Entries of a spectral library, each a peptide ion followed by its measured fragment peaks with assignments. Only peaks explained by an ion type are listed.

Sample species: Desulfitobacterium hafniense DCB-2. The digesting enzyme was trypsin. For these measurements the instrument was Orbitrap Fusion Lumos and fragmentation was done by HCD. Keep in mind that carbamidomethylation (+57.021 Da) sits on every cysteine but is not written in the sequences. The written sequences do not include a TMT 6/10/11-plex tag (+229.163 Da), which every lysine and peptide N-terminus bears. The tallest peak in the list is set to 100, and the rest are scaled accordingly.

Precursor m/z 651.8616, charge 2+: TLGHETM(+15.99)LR
110.0718: 10 H immonium
112.0875: 3 R-NH3 immonium
158.0932: 6 y1-NH3
175.1198: 23 y1
230.1714: 21 intact tag
271.1778: 3 y2-NH3
288.2046: 5 y2
303.2251: 8 a1
308.1737: 4 LGH internal
319.6971: 8 b4++
324.1324: 3 GHE internal
331.2200: 15 b1
371.2424: 3 y3-CH4SO
384.2181: 9 b5++
416.3092: 5 a2
425.7369: 12 b6-H2O++
434.7426: 11 b6++
437.2160: 3 LGHE internal
444.3047: 8 b2
472.2906: 12 y4-CH4SO
501.3264: 22 b3
601.3319: 3 y5-CH4SO
610.3917: 17 a4
619.8599: 100 parent-CH4SO++
638.3862: 13 b4
738.3927: 5 y6-CH4SO
739.4343: 4 a5
767.4291: 9 b5
795.4139: 12 y7-CH4SO
840.4833: 5 a6
868.4785: 8 b6
908.4984: 15 y8-CH4SO
951.5141: 5 b7-CH4SO
Conf.: 0.99

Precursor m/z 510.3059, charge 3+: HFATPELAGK
110.0719: 37 H immonium
120.0814: 39 F immonium
230.1715: 100 intact tag
257.6539: 10 b2++
339.2365: 11 a1
367.2316: 56 b1
376.2784: 73 y1
504.3381: 8 y3
514.3010: 14 b2
585.3383: 9 b3
Conf.: 0.90